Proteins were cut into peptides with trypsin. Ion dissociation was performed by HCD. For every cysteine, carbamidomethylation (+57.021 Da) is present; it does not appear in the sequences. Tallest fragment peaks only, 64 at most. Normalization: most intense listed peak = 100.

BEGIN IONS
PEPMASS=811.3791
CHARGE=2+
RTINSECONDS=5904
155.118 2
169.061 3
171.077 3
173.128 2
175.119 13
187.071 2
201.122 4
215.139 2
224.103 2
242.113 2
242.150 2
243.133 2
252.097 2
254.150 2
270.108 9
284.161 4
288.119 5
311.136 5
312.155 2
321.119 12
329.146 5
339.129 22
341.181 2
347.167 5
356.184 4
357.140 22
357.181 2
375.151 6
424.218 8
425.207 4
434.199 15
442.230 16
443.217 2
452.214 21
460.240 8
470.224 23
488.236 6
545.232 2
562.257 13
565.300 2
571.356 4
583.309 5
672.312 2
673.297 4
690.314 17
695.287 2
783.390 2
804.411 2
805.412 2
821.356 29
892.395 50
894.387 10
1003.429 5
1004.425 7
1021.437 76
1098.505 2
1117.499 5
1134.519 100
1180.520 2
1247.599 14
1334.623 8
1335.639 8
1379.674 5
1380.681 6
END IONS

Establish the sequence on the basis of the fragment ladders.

The precursor appears at m/z 811.3791 with charge 2+; its neutral mass is 1620.744 Da.

y-ion series, C-terminus onward, starting at 19.018 (water plus a proton):
y1 175.119: +156.101 = R
y3 347.167: +172.048 = perhaps D + G (order unknown)
y4 434.199: +87.032 = S
y5 562.257: +128.058 = Q
y6 690.314: +128.057 = Q
y7 821.356: +131.042 = M
y8 892.395: +71.039 = A
y9 1021.437: +129.042 = E
y10 1134.519: +113.082 = L/I
y11 1247.599: +113.080 = L/I
y12 1334.623: +87.024 = S
Mass difference, last y ion to MH+: 287.13 = perhaps M + R, or T + W (order unknown)

Take a proton (1.007) as the start and read the b series from the N-terminus:
b? 187.071: +186.064 = perhaps W, or A + D, or E + G (order unknown)
b? 288.119: +101.048 = T
b? 375.151: +87.032 = S
b? 488.236: +113.085 = L/I

Combined: <gap 186.064>TSLLEAMQQS<gap 172.048>R. These steps give only the mass of each gap. Mass does not tell L from I, so L stands for either.

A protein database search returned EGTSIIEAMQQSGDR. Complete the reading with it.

186.064 Da is EG, whose residues add up to 186.064.
172.048 Da is GD, whose residues add up to 172.048.
Its calculated mass is 1620.741 Da, and the precursor gives 1620.744.

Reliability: 0.99
Peak assignments: b2-H2O+ 169.06, internal SI-CO 173.13, y1+ 175.12, b2+ 187.07, internal SI 201.12, internal IE-CO 215.14, internal IE 243.13, b3-H2O+ 270.11, b3+ 288.12, y3+ 347.17, b4-H2O+ 357.14, b4+ 375.15, y4+ 434.20, a5+ 460.24, b5-H2O+ 470.22, b5+ 488.24, y5-NH3+ 545.23, y5+ 562.26, b6-H2O+ 583.31, y6-H2O+ 672.31, y6+ 690.31, b8-H2O+ 783.39, y7+ 821.36, y8+ 892.40, y9-H2O+ 1003.43, y9+ 1021.44, y10-NH3+ 1117.50, y10+ 1134.52, y11+ 1247.60, y12+ 1334.62